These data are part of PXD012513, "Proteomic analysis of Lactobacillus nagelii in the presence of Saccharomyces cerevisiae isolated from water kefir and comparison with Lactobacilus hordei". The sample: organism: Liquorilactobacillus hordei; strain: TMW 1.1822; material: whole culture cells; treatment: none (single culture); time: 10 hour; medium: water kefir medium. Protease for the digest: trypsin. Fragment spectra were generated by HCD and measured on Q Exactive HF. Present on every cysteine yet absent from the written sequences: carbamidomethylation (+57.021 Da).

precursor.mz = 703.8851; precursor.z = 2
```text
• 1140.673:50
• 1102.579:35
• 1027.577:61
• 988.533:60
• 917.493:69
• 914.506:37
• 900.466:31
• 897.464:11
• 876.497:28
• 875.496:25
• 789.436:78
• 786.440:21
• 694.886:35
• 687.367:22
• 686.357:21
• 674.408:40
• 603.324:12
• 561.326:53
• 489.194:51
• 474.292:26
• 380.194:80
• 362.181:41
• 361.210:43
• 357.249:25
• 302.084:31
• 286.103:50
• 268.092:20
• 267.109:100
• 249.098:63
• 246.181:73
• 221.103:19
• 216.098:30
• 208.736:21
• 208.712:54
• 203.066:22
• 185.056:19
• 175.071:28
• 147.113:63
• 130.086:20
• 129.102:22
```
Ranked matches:
* EHLLQVENSPLK [0.99]
PTMs: none
Formula: C62H103N17O20
Precursor error: -0.6 ppm
Matched intensity: 42%
Cleavages seen: 7 of 11
Protein match: Xaa-Pro dipeptidyl-peptidase (pepX, A0A3Q8CS18)
Protein positions: 627-638
Taxon: Liquorilactobacillus hordei
Order taken from the database: E1-H2, E7-S9, P10-L11
Identified fragments:
267.11 → b2
380.19 → b3
249.10 → b2-H2O
147.11 → y1
1027.58 → y9
1140.67 → y10
362.18 → b3-H2O
914.51 → y8
694.89 → parent-H2O++
357.25 → y3
129.10 → y1-H2O
687.37 → y6
786.44 → y7
130.09 → y1-NH3
603.32 → b5-H2O
897.46 → y8-NH3